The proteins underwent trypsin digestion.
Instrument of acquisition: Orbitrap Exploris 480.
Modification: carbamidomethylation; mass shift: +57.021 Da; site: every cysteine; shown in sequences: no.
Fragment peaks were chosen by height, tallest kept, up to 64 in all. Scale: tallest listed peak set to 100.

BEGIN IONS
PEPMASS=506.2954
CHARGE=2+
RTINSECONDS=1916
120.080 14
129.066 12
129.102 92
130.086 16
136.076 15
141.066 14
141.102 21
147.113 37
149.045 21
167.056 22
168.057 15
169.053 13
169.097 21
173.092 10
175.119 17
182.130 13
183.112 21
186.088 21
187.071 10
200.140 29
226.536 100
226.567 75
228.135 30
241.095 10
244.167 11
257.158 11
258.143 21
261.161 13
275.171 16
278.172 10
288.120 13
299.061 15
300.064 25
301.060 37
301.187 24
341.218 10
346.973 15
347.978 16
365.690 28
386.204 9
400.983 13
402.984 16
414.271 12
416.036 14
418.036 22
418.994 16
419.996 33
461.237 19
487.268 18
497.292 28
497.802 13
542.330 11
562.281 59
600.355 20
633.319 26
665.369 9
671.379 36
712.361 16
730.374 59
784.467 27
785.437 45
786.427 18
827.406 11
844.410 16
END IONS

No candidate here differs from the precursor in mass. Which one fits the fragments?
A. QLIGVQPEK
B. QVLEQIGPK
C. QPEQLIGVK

Final answer: B, QVLEQIGPK. Matched b and y fragment ions: 1 for A, 9 for B and 1 for C.

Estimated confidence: 0.99
Annotation:
129.102,y1-H2O
130.086,y1-NH3
147.113,y1
200.140,a2
228.135,b2
244.167,y2
301.187,y3
341.218,b3
414.271,y4
497.292,parent-H2O++
542.330,y5
671.379,y6
784.467,y7
Likely co-fragmented peptide: MKLNIANPATGEQK [z=3] - y2 275.171, y4 461.237, b4 487.268, y5 562.281, b5 600.355, y6 633.319, y7 730.374, b7 785.437